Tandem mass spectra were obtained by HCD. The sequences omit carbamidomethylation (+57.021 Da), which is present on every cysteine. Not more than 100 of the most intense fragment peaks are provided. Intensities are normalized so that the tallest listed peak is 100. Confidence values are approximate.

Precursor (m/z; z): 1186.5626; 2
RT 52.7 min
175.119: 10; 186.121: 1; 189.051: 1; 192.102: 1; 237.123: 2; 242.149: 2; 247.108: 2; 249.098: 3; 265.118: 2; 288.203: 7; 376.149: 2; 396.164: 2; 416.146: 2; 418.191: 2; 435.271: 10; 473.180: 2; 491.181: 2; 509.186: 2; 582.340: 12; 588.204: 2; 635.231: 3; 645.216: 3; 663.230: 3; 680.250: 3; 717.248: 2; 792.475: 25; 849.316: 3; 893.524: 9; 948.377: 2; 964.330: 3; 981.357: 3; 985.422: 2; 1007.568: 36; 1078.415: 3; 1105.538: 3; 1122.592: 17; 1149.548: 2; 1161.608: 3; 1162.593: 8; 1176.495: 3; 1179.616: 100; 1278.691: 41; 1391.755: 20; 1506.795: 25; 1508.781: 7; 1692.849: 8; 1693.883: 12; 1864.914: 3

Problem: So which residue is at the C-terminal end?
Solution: R, that is, arginine.

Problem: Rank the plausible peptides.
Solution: YTEDGNWDLVGN[Deamidated]NTPIFFIR (highly likely, 95%); or YTEDGNWDLVGNN[Deamidated]TPIFFIR (less likely, 5%)

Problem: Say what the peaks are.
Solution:
1179.616  y10
1278.691  y11
1007.568  y8
792.475  y6
1506.795  y13
1391.755  y12
1122.592  y9
582.340  y4
435.271  y3
175.119  y1
893.524  y7
1162.593  y10-NH3
288.203  y2
981.357  b8
964.330  b8-NH3
663.230  b6-NH3
680.250  b6
1161.608  y10-H2O
247.108  b2-H2O
509.186  b4
265.118  b2
473.180  int DGNW
376.149  b3-H2O
237.123  a2
491.181  b4-H2O